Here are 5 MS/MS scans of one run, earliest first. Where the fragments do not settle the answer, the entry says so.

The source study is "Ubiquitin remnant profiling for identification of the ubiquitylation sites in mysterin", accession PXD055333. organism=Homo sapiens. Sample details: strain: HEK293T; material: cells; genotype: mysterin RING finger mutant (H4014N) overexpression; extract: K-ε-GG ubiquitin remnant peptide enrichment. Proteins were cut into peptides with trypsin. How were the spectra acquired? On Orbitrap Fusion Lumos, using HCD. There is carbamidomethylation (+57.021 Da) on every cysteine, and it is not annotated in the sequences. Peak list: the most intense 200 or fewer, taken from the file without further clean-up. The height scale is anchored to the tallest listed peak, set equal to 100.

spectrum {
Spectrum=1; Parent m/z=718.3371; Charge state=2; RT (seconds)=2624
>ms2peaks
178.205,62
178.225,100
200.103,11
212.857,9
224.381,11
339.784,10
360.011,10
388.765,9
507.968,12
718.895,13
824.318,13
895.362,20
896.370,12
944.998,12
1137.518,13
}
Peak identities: y7+ at 824.32, y8+ +A at 895.36, y9+ +K(gg) at 1137.52, b3+ +GAA at 200.10, y8+ 13C at 896.37
Best candidate: GAAVK(gg)AMDEMNGK
Match confidence: high
Next best: none
Modifications: a diglycine remnant of ubiquitin on K5
Formula: C57H98N18O21S2
Precursor error: +0.1 ppm

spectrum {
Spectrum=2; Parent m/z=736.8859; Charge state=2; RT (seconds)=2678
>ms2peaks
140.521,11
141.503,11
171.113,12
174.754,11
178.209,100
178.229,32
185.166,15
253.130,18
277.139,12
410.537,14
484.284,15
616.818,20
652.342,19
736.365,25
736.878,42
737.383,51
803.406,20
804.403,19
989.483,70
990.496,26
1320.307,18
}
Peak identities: y6+ at 803.41, y7+ +W at 989.48, b2+ +VA at 171.11, b4+ +AK(gg) at 484.28, y6+ 13C at 804.40
Best candidate: VAAK(gg)WYNEHLK
Match confidence: high
Next best: none
Modifications: a diglycine remnant of ubiquitin on K4
Formula: C68H101N19O18
Precursor error: +0.0 ppm

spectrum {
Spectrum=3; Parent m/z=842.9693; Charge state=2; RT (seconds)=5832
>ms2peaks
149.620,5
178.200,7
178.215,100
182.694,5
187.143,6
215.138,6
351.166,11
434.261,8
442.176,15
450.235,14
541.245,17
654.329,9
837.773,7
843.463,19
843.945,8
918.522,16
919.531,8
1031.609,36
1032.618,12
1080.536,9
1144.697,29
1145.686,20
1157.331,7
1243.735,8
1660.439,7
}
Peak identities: y4+ at 434.26, y7+ +EK(gg)L at 918.52, y8+ +I at 1031.61, y9+ +L at 1144.70, b4+ at 442.18, b5+ +V at 541.25, b6+ +L at 654.33, y7+ 13C at 919.53, y8+ 13C at 1032.62
Best candidate: (pyro)-QAVCVLIEK(gg)LSLSK
Match confidence: high
Next best: none
Modifications: cyclisation to pyroglutamate on the N-terminus and a diglycine remnant of ubiquitin on K9
Formula: C74H129N19O23S
Precursor error: +0.7 ppm

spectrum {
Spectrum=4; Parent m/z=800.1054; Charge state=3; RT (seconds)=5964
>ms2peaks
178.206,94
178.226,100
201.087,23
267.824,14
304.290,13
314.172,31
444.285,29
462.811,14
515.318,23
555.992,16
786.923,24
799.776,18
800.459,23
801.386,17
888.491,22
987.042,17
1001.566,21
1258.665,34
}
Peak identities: y4+ at 444.29, y5+ +A at 515.32, y7+ +MK(gg) at 888.49, y8+ +L at 1001.57, y10+ +EQ at 1258.67, y13++ +TNV at 786.92, b2+ +EA at 201.09, b3+ +L at 314.17
Best candidate: EALIAQISTNVEQLMK(gg)APSLK
Match confidence: high
Next best: none
Modifications: a diglycine remnant of ubiquitin on K16
Formula: C104H180N28O34S
Precursor error: +0.3 ppm

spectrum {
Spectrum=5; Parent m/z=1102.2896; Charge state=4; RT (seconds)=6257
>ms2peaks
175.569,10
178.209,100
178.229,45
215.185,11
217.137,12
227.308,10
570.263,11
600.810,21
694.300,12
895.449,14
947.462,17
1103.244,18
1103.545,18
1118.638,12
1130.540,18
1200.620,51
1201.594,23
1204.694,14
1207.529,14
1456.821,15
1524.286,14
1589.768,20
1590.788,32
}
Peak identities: y8+ at 947.46, y11+ +PGV at 1200.62, y11++ at 600.81, y14+ +PEY at 1589.77, a2+ at 217.14
Best candidate: IMQDFESDTFFPEIDLEKYK(gg)LLPEYPGVLSDVQEEK
Match confidence: very low
Next best: IMQDFESDTFFPEIDLEK(gg)YKLLPEYPGVLSDVQEEK [very low]
The peaks do not settle the modification site.